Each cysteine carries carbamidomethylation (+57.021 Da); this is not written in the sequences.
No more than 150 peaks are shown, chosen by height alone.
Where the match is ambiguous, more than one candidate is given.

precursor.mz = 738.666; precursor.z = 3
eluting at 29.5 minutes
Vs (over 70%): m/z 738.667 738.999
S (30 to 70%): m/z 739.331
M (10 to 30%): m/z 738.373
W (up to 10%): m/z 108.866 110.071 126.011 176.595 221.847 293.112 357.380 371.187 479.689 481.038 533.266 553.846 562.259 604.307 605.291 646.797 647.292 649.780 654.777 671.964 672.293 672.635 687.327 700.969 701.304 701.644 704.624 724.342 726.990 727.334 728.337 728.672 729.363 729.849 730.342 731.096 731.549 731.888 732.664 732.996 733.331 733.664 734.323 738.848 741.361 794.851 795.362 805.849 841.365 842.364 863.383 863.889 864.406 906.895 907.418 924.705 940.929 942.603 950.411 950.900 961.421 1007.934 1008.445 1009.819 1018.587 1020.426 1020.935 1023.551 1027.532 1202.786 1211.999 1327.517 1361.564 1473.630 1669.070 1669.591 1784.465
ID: ISNSSHSEYSSFFHAQTER [0.99]
Modifications: none
Monoisotopic mass: 2212.9774 Da
Matched intensity: 90%
Bonds covered: 11 of 18
Precursor neutral mass: 2212.976 Da
Peak annotations:
  110.071 Imm-H
  293.112 internal-EY
  371.187 y6++
  533.266 y4
  604.307 y5
  605.291 y10++
  654.777 b12-H2O++
  671.964 y17+++
  672.293 y17+++ isotope
  700.969 y18+++
  701.304 y18+++ isotope
  701.644 y18+++ 2nd isotope
  724.342 y6-NH3
  732.664 parent-H2O+++
  732.996 parent-NH3+++
  733.331 parent-NH3+++ isotope
  733.664 parent-NH3+++ 2nd isotope
  738.667 parent+++
  738.999 parent+++ isotope
  739.331 parent+++ 2nd isotope
  741.361 y6
  794.851 y13++
  805.849 b14++
  841.365 b15++
  863.383 y14++
  863.889 y14++ isotope
  906.895 y15++
  950.411 y16++
  1020.426 b18++
  1020.935 b18++ isotope
  1473.630 b13

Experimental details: Experimental condition: run type: standard. Fragment ions were generated by HCD. No biological sample was used; the peptides were synthesised.